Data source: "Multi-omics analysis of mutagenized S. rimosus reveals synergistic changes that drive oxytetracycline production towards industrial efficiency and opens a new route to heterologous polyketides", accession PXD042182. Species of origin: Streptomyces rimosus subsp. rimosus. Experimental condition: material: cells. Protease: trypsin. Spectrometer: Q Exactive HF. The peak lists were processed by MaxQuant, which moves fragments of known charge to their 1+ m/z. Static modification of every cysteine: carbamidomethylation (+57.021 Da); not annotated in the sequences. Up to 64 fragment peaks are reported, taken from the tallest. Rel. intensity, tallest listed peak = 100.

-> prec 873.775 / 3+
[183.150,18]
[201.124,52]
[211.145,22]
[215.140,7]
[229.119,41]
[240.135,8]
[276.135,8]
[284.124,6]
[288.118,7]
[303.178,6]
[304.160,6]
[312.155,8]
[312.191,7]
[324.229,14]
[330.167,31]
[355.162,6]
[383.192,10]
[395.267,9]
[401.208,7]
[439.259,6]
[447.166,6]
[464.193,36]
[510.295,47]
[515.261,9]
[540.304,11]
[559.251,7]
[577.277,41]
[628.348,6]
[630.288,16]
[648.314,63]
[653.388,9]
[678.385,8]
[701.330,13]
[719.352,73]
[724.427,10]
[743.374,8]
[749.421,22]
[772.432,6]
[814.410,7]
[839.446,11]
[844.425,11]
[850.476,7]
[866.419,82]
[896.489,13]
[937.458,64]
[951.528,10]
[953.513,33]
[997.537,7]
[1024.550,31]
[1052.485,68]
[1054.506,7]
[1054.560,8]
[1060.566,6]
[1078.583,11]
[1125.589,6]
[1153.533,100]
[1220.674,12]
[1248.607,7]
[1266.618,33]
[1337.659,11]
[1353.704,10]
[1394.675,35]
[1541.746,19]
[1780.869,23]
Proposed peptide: DITPLLADPAAFGALTDAFAALCER 0.99
Mods: only the fixed ones
Elemental formula: C117H183N29O37S
Theoretical neutral mass: 2618.3050 Da
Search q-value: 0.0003
Taxon: Streptomyces rimosus
Measured neutral mass: 2618.303 Da
Fragment assignments: int PL-CO = 183.150, a2+ = 201.124, int PL = 211.145, int IT = 215.140, b2+ = 229.119, int PAA = 240.135, int AFG = 276.135, int ADP = 284.124, int TDA = 288.118, y2+ = 304.160, b3-H2O+ = 312.155, int ITP = 312.191, int PLL = 324.229, b3+ = 330.167, int ADPA = 355.162, int PLLA = 395.267, y3-NH3+ = 447.166, y3+ = 464.193, int PLLAD = 510.295, int PAAFGA = 515.261, b5+ = 540.304, y4+ = 577.277, y5+ = 648.314, b6+ = 653.388, y6+ = 719.352, b7+ = 724.427, b8+ = 839.446, y7+ = 866.419, y8+ = 937.458, y9+ = 1052.485, b11-H2O+ = 1060.566, b11+ = 1078.583, y10+ = 1153.533, y11-H2O+ = 1248.607, y11+ = 1266.618, y12+ = 1337.659, b14+ = 1353.704, y13+ = 1394.675, y14+ = 1541.746, y17+ = 1780.869